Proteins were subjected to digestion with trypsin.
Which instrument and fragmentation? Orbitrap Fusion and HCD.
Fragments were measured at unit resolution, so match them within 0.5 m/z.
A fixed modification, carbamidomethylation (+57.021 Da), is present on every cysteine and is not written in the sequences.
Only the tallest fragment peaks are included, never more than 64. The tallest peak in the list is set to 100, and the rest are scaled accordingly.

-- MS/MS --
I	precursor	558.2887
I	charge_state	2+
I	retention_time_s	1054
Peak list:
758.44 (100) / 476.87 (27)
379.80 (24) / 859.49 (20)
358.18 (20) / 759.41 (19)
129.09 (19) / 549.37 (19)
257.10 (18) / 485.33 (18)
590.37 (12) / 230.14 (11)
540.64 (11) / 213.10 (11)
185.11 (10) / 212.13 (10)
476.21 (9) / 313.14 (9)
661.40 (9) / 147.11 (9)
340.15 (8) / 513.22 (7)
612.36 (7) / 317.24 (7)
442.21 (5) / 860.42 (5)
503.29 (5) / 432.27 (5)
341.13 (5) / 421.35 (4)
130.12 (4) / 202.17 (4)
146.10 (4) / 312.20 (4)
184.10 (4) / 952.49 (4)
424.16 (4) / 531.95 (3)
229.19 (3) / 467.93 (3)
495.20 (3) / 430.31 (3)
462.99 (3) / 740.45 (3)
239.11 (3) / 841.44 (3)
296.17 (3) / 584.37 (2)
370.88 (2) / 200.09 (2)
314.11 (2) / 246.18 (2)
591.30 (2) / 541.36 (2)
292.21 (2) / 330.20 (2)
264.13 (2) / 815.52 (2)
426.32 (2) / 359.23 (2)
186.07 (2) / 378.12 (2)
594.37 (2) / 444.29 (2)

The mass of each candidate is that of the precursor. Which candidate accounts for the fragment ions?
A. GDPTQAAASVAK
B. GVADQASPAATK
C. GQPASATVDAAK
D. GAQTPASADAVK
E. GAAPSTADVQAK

Best fit: D
Matches among the b and y ions: 4 for A, 2 for B, 3 for C, 14 for D and 4 for E.

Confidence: 0.99
Marked peaks: {"758.44": "y8", "379.80": "y8(2+)", "859.49": "y9", "358.18": "b4", "759.41": "y8+i", "129.09": "b2", "549.37": "precursor-18(2+)", "257.10": "b3", "485.33": "y5-18 or y10-18(2+)", "590.37": "y6", "661.40": "y7", "147.11": "y1", "340.15": "b4-18", "317.24": "y3", "860.42": "y9+i", "503.29": "y5", "432.27": "y4", "952.49": "b11-17", "430.31": "y9(2+)", "740.45": "y8-18", "239.11": "b3-18", "841.44": "y9-18", "246.18": "y2", "591.30": "y6+i", "359.23": "b4+i"}